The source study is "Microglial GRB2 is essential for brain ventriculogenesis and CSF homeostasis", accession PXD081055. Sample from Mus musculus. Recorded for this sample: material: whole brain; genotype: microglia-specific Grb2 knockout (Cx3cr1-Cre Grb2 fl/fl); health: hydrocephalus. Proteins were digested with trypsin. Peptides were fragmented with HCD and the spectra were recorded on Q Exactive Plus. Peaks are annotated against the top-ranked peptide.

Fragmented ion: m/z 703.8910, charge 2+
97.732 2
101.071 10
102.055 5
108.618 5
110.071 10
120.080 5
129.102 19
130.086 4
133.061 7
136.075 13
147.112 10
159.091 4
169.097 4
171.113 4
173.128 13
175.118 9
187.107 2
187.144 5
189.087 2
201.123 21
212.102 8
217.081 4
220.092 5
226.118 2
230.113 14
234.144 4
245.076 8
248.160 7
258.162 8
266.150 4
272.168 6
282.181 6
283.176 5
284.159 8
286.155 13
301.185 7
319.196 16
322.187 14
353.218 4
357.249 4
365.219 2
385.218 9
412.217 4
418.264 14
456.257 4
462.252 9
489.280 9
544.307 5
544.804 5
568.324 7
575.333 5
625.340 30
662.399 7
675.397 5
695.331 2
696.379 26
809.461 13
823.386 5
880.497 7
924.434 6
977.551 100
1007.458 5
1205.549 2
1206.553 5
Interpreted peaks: 175.118 (y1 +R) | 272.168 (y2 +P) | 568.324 (y6) | 625.340 (y7 +G) | 696.379 (y8 +A) | 809.461 (y9 +L) | 880.497 (y10 +A) | 977.551 (y11 +P) | 489.280 (y11^2) | 201.123 (b2 +LS) | 284.159 (b3-H2O) | 412.217 (b4-H2O) | 173.128 (a2) | 169.097 (PA internal) | 189.087 (ST internal) | 212.102 (GPG internal) | 226.118 (QP internal) | 230.113 (TQ internal) | 282.181 (PAL internal) | 353.218 (PALA internal) | 101.071 (immonium Q)
Putative IDs:
1. LSTQPALAGPGAAPR (firm, 99%)
PTMs: none
Chemical formula: C61H103N19O19
Calculated mass: 1405.7678 Da
Bond coverage: 9 of 14
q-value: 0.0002
From protein: Ubiquitin carboxyl-terminal hydrolase 8 (Usp8, Q80U87)
Residues: 374-388
Species: Mus musculus
Measured neutral mass: 1405.767 Da
Stretches of unproven order: L1-S2, T3-Q4, P10-A13